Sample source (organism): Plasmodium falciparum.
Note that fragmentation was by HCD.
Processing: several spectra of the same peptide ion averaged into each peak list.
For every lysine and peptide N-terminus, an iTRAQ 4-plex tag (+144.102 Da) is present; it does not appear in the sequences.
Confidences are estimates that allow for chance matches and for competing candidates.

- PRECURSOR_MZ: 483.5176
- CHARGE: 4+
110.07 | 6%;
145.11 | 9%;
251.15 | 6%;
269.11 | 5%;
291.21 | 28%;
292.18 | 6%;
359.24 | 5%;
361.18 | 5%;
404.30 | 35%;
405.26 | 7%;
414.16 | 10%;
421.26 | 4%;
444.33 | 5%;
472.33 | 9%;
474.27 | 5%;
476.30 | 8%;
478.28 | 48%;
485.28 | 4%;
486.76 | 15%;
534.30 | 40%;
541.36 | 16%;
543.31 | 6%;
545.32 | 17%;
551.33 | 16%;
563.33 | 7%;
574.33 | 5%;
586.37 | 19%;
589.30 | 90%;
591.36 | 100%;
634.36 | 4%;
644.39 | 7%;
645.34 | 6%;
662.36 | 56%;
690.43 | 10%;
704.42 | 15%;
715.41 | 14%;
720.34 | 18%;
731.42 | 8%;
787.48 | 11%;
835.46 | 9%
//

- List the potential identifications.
  TLLNEMIHMYHLK [confident]

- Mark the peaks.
  110.07 (Imm-H), 145.11 (tag ion), 291.21 (y1), 359.24 (b2), 404.30 (y2), 444.33 (a3), 472.33 (b3), 486.76 (y6^2), 541.36 (y3), 543.31 (y7^2), 586.37 (b4), 704.42 (y4), 715.41 (b5), 835.46 (y5)

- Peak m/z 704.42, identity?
  The peak at m/z 704.42 comes from y4, that is, the last 4 residues (YHLK), charge 1+.